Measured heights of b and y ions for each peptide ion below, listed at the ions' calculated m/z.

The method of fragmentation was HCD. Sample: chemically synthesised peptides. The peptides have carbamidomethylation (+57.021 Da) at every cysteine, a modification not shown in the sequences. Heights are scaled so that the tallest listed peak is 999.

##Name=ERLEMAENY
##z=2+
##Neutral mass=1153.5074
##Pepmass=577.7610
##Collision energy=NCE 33
182.081;529 "y1" | 286.151;80 "b2" | 296.124;220 "y2" | 330.163;30 "b5^2+" |
365.681;30 "b6^2+" | 399.235;50 "b3" | 430.203;30 "b7^2+" | 528.278;579 "b4" |
659.318;719 "b5" | 730.355;999 "b6" | 859.398;999 "b7" | 973.441;500 "b8"

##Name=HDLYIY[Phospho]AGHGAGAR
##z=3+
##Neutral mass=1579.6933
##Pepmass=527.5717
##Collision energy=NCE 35
175.119;410 "y1" | 253.093;649 "b2" | 284.651;270 "y6^2+" | 303.178;100 "y3" |
366.177;140 "b3" | 374.215;130 "y4" | 431.236;999 "y5" | 470.195;250 "y9^2+" |
526.737;130 "y10^2+" | 529.241;250 "b4" | 568.295;290 "y6" | 608.269;80 "y11^2+" |
625.316;490 "y7" | 642.325;110 "b5" | 696.354;350 "y8" | 885.354;90 "b6" |
939.383;539 "y9" | 1052.467;250 "y10" | 1215.531;100 "y11"

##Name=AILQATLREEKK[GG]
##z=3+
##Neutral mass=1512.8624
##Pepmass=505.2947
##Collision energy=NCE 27
185.128;130 "b2" | 261.156;40 "y1" | 298.213;20 "b3" | 389.251;10 "y2" |
509.288;40 "y7^2+" | 544.807;230 "y8^2+" | 608.836;330 "y9^2+" | 665.378;999 "y10^2+" |
721.920;20 "y11^2+" | 1088.606;20 "y8"

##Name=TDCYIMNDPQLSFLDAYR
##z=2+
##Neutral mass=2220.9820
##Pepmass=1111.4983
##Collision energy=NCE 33
175.119;60 "y1" | 217.082;40 "b2" | 338.182;60 "y2" | 377.113;300 "b3" |
409.219;220 "y3" | 524.246;110 "y4" | 540.176;190 "b4" | 605.317;10 "y10^2+" |
637.330;70 "y5" | 653.260;110 "b5" | 784.399;100 "y6" | 871.431;210 "y7" |
984.515;100 "y8" | 1013.370;30 "b8" | 1112.573;30 "y9" | 1209.626;999 "y10" |
1324.653;130 "y11" | 1438.696;160 "y12" | 1569.737;180 "y13" | 1682.821;40 "y14"

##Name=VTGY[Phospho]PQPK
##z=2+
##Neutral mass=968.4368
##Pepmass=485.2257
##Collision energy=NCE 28
147.113;10 "y1" | 201.123;270 "b2" | 244.166;170 "y2" | 258.145;20 "b3" |
356.657;10 "y5^2+" | 372.224;10 "y3" | 385.168;130 "y6^2+" | 435.691;609 "y7^2+" |
469.277;430 "y4" | 501.174;60 "b4" | 712.307;80 "y5" | 726.286;20 "b6" |
769.328;999 "y6" | 870.376;500 "y7"

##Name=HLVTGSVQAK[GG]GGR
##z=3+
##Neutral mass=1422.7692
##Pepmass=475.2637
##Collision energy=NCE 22
175.119;30 "y1" | 232.140;50 "y2" | 251.150;190 "b2" | 266.154;80 "y4^2+" |
289.162;579 "y3" | 298.164;60 "b6^2+" | 301.672;270 "y5^2+" | 347.698;220 "b7^2+" |
350.219;50 "b3" | 365.701;360 "y6^2+" | 411.727;170 "b8^2+" | 415.236;150 "y7^2+" |
447.246;150 "b9^2+" | 451.266;20 "b4" | 458.752;20 "y8^2+" | 487.262;20 "y9^2+" |
508.288;70 "b5" | 531.300;490 "y4" | 537.786;110 "y10^2+" | 568.315;190 "b10^2+" |
587.320;320 "y11^2+" | 595.320;699 "b6" | 596.825;10 "b11^2+" | 602.337;999 "y5" |
625.336;20 "b12^2+" | 643.862;110 "y12^2+" | 694.388;440 "b7" | 730.395;569 "y6" |
822.447;220 "b8" | 829.464;20 "y7" | 893.484;110 "b9"

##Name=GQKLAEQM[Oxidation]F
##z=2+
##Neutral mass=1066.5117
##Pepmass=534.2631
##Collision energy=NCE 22
166.086;320 "y1" | 186.087;400 "b2" | 313.122;689 "y2" | 314.182;190 "b3" |
378.206;190 "b7^2+" | 427.266;340 "b4" | 441.180;430 "y3" | 441.723;10 "y7^2+" |
451.724;999 "b8^2+" | 498.303;749 "b5" | 505.752;30 "y8^2+" | 570.223;290 "y4" |
627.346;519 "b6" | 641.260;250 "y5" | 754.344;400 "y6" | 755.405;500 "b7" |
882.439;519 "y7" | 902.440;300 "b8"